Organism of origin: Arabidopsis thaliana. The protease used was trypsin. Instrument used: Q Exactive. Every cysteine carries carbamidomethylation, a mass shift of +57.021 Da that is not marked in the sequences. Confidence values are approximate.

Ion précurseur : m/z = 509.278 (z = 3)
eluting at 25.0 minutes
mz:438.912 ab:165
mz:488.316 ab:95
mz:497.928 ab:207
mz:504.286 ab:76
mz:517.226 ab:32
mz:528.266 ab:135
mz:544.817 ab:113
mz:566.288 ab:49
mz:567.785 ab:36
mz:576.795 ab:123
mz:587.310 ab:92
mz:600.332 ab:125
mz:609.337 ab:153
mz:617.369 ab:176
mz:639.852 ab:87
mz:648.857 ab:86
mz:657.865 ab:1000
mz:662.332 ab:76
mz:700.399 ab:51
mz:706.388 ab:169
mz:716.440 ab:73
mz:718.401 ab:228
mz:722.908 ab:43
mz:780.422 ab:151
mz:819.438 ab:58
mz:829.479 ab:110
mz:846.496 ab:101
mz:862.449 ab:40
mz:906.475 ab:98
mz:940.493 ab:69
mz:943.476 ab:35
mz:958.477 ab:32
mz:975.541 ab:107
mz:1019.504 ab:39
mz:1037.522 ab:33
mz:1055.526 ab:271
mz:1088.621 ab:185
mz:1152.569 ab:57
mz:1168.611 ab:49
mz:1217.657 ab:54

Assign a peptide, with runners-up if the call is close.
NPPELEKTELDLK (almost certain, 99%)

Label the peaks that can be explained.
488.32 -> y4, 718.40 -> y6, 846.50 -> y7, 975.54 -> y8, 1088.62 -> y9, 544.82 -> y9 2+, 1217.66 -> y10, 609.34 -> y10 2+, 657.87 -> y11 2+, 438.91 -> y11 3+, 706.39 -> y12 2+, 600.33 -> y5-NH3, 700.40 -> y6-H2O, 829.48 -> y7-NH3, 648.86 -> y11-H2O 2+, 567.79 -> b10-NH3 2+, 566.29 -> int PPELE